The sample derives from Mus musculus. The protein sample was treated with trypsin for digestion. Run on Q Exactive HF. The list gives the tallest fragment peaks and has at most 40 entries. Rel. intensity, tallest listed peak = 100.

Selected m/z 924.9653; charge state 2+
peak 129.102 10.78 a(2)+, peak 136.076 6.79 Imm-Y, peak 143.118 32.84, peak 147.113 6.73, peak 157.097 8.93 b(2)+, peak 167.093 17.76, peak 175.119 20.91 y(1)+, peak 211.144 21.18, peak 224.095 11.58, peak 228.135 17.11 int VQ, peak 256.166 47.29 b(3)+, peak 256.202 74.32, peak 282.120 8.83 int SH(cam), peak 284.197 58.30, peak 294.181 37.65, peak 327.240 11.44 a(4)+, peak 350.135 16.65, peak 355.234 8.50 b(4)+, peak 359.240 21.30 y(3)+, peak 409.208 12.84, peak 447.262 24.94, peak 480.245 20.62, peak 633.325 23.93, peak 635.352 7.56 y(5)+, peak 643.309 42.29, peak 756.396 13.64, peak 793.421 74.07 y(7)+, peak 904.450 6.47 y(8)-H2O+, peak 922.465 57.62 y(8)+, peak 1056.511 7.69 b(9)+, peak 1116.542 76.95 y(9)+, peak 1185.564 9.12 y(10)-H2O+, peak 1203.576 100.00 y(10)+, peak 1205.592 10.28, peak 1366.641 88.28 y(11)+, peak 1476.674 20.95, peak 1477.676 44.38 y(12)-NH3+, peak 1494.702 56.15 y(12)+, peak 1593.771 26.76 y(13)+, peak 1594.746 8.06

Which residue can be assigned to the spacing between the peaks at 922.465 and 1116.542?
The match is histidine (H) with carbamidomethylation: gap 194.077, residue mass 194.080.

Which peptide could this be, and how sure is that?
VGVVQYSH(cam)EGTFEAIR, probability 90%

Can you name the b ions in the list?
b2, b3, b4 and b9.

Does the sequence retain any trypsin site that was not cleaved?
No missed cleavages.

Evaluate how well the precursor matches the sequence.
A theoretical m/z of 924.9656 puts the error at -0.3 ppm.